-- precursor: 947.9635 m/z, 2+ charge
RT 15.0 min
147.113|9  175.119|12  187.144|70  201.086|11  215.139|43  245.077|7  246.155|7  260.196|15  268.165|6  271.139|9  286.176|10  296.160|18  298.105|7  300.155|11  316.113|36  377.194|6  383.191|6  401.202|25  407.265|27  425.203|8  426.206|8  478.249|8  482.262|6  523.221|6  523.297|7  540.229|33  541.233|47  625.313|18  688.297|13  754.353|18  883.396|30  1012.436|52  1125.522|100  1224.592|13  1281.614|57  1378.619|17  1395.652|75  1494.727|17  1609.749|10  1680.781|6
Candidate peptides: {"TLADVNGVIEEEFTMAR": "99%"}
Formula: C81H131N21O29S
Monoisotopic mass: 1893.9142 Da
Mass error: -0.9 ppm
Matched intensity: 71%
Bonds covered: 14 of 16
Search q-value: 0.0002
Stretches of unproven order: T1-L2, F13-T14
Peaks accounted for: [(175.119, "y1"), (187.144, "a2"), (215.139, "b2"), (246.155, "y2"), (268.165, "b3-H2O"), (271.139, "internal-VNG"), (286.176, "b3"), (300.155, "internal-LAD"), (377.194, "y3"), (383.191, "b4-H2O"), (401.202, "b4"), (482.262, "b5-H2O"), (625.313, "y5"), (754.353, "y6"), (883.396, "y7"), (1012.436, "y8"), (1125.522, "y9"), (1224.592, "y10"), (1281.614, "y11"), (1378.619, "y12-NH3"), (1395.652, "y12"), (1494.727, "y13"), (1609.749, "y14"), (1680.781, "y15")]

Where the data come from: The protein sample was treated with trypsin for digestion. MS/MS acquired on Orbitrap Fusion Lumos.